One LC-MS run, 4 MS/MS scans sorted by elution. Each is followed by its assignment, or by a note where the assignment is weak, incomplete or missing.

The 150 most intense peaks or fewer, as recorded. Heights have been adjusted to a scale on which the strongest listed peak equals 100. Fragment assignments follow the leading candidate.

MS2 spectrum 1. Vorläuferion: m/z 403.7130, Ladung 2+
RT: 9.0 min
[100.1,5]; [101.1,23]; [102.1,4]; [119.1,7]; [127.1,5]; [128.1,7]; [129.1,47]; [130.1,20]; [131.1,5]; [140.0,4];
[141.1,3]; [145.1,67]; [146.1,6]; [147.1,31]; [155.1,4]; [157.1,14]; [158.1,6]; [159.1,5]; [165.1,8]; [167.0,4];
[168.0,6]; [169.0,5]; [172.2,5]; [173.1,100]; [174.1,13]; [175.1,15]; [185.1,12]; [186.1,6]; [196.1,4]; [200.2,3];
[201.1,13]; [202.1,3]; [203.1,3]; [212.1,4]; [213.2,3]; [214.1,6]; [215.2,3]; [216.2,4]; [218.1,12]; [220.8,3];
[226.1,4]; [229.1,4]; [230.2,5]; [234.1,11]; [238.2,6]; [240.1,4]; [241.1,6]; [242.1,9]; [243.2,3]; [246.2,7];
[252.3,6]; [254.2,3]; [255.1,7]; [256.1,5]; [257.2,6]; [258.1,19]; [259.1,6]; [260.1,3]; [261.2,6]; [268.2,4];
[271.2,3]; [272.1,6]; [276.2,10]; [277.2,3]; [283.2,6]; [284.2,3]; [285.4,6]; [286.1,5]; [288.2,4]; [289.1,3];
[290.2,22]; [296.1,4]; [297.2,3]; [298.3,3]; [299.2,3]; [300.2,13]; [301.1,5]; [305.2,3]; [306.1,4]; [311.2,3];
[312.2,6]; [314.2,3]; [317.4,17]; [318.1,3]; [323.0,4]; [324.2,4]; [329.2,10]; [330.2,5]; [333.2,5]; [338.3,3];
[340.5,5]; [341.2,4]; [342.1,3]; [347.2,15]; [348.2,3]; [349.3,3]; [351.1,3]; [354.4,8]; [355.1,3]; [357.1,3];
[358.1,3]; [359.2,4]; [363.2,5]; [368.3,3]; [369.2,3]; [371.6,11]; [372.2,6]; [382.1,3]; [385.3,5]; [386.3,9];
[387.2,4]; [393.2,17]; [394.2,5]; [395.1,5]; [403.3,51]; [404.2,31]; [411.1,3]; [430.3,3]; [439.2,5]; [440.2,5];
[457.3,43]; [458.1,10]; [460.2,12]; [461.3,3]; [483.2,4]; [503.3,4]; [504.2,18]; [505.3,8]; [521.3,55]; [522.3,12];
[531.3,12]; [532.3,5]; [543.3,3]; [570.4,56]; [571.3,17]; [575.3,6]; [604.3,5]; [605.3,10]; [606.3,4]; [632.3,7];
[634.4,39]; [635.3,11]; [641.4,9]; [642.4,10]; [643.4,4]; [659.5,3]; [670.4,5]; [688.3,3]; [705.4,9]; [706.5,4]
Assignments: 175.1 (y(1) +R); 246.2 (y(2) +A); 393.2 (y(3) +M[Oxidation]); 521.3 (y(4) +Q); 634.4 (y(5) +I); 705.4 (y(6) +A); 173.1 (b(2) +TA); 632.3 (b(6)); 157.1 (y(1)-H2O); 504.2 (y(4)-NH3); 268.2 (b(3)-H2O); 543.3 (b(5)-H2O); 145.1 (a(2)); 258.1 (a(3)); 386.3 (a(4)); 394.2 (y(3) iso1); 522.3 (y(4) iso1); 635.3 (y(5) iso1); 706.5 (y(6) iso1)
Best candidate: TAIQM[Oxidation]AR - 95%
Molecular formula: C32H59N11O11S | Precursor mass error: -0.2 ppm | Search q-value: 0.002 | Neutral mass: 805.411 Da | Residues the ladder does not order: none

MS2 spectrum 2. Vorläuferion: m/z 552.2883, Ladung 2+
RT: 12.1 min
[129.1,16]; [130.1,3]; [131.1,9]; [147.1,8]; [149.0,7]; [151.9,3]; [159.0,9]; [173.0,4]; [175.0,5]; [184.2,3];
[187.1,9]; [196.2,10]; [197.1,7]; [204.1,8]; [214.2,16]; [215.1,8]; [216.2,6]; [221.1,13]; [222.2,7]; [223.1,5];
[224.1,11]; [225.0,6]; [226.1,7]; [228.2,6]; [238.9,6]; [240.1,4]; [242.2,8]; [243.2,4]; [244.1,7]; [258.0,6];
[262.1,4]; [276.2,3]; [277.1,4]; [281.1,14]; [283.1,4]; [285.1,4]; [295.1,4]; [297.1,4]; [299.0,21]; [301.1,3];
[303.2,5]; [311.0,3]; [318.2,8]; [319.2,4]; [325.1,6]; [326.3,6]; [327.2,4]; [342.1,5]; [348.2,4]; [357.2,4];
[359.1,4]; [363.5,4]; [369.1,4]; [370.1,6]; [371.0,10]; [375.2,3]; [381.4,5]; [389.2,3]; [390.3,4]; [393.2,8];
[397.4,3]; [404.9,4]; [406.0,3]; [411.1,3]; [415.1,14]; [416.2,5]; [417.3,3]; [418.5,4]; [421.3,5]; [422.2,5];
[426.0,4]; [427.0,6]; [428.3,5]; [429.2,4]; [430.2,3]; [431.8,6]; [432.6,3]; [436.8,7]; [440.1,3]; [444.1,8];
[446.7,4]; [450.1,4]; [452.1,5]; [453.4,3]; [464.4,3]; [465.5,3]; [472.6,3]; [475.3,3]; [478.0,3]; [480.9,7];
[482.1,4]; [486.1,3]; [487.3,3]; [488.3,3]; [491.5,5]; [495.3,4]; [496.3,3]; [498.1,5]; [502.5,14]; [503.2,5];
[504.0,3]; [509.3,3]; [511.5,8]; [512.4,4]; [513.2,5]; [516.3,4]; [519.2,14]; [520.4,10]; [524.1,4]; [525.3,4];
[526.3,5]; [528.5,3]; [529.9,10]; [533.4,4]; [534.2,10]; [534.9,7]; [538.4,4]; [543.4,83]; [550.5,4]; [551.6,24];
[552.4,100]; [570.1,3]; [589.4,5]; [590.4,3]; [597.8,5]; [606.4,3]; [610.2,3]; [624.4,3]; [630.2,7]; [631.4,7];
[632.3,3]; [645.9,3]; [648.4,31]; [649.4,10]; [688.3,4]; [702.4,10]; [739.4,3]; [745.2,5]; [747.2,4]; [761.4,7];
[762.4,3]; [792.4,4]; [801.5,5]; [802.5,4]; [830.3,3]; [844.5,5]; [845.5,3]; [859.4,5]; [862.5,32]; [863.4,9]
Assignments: 147.1 (y(1) +K); 204.1 (y(2) +G); 318.2 (y(3) +N); 519.2 (y(5) +NS); 648.4 (y(6) +E); 761.4 (y(7) +I); 862.5 (y(8) +T); 242.2 (b(2) +QI); 129.1 (y(1)-H2O); 187.1 (y(2)-NH3); 224.1 (b(2)-H2O); 326.3 (b(3)-NH3); 214.2 (a(2)); 543.4 (prec-H2O++); 649.4 (y(6) iso1); 762.4 (y(7) iso1); 863.4 (y(8) iso1)
Best candidate: QITIENSNGK - 98%
Molecular formula: C45H78N14O18 | Precursor mass error: +0.2 ppm | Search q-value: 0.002 | Neutral mass: 1102.562 Da | Residues the ladder does not order: Q1-I2, N6-S7

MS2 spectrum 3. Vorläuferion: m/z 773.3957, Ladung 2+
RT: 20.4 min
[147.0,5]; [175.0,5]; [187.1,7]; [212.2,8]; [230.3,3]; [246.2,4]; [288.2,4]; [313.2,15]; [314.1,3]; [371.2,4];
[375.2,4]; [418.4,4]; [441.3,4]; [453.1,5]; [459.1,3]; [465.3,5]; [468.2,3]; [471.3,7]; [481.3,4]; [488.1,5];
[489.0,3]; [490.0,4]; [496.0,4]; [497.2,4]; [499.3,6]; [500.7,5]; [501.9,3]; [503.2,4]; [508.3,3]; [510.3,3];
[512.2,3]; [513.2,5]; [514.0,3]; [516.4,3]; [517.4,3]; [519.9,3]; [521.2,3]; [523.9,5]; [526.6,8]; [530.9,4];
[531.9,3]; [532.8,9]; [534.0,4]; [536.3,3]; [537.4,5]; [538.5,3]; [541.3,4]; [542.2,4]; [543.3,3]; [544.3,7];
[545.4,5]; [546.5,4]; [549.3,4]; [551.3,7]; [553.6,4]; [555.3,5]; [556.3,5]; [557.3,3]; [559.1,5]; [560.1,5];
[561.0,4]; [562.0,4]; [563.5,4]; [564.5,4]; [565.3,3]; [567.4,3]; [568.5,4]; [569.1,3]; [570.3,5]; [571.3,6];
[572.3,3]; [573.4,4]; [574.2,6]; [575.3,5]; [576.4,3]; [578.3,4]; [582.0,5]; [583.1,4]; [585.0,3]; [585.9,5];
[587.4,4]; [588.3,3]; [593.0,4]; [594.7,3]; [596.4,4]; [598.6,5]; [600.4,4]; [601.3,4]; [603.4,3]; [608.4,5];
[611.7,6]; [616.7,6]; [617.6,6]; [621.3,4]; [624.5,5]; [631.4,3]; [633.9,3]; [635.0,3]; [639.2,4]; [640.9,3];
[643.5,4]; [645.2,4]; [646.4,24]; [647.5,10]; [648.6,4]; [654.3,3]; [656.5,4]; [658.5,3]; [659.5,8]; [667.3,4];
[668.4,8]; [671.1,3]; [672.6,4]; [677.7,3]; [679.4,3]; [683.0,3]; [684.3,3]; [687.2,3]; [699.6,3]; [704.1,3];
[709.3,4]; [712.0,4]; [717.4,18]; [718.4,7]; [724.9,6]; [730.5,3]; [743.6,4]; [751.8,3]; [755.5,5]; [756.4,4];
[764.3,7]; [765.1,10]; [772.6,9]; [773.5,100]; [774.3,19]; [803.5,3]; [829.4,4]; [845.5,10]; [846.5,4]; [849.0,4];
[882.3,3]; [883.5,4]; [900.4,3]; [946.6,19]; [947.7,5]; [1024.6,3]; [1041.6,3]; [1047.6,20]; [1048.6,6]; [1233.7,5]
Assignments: nothing assigned
Best candidate: no reliable match
Neutral mass: 1544.777 Da

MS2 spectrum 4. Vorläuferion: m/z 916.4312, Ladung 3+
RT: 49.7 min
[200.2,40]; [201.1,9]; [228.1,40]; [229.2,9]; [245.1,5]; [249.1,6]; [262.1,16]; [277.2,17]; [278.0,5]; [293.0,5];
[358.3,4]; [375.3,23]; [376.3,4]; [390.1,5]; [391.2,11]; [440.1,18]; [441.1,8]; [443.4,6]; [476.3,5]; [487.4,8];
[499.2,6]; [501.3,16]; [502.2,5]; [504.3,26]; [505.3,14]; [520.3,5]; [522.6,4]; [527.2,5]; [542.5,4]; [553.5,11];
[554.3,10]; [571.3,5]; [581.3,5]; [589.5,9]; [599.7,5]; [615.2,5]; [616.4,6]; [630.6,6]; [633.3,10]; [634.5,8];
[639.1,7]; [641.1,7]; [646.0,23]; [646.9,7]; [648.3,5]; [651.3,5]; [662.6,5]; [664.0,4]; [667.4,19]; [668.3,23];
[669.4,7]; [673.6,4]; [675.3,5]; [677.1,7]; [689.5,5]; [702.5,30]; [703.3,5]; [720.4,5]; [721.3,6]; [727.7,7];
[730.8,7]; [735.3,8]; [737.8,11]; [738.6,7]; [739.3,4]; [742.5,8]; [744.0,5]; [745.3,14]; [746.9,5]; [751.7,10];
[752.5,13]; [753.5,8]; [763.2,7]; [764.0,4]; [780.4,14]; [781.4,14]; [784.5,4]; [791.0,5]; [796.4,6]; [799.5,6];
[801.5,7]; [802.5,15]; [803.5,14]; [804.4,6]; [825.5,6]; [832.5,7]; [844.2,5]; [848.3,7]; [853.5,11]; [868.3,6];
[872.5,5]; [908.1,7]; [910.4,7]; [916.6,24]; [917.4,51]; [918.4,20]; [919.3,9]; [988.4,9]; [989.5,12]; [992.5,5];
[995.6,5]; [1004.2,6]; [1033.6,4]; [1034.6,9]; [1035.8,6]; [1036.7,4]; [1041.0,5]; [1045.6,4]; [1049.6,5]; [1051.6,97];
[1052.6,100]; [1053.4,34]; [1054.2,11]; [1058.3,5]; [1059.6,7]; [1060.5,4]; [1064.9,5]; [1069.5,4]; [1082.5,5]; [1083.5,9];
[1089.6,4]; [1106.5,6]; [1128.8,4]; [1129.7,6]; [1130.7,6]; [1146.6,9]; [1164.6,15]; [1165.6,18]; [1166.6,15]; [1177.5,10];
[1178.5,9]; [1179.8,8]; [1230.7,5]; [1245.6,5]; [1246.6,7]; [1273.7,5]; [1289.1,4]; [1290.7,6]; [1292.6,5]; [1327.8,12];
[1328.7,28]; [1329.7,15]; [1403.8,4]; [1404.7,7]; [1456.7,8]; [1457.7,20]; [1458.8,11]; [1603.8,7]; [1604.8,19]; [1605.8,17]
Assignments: nothing assigned
Best candidate: no peptide assigned
Neutral mass: 2746.272 Da

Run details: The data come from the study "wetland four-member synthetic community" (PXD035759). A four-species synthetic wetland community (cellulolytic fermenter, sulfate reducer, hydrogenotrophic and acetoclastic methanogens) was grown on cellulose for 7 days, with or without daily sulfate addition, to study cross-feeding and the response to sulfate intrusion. Peptides were produced with trypsin as the protease. The instrument was LTQ Orbitrap Elite, and the fragmentation method was HCD. The fragment scans are low resolution (about ±0.5 m/z).